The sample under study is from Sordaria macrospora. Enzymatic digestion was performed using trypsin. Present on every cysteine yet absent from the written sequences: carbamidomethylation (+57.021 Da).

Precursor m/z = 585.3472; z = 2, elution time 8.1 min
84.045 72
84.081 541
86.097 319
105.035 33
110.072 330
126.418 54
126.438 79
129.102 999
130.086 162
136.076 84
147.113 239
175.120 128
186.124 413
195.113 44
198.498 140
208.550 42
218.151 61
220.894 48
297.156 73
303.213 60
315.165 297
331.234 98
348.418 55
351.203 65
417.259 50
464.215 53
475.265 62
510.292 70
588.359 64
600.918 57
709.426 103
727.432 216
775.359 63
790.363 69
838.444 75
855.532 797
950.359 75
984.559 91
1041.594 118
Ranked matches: no peptide assigned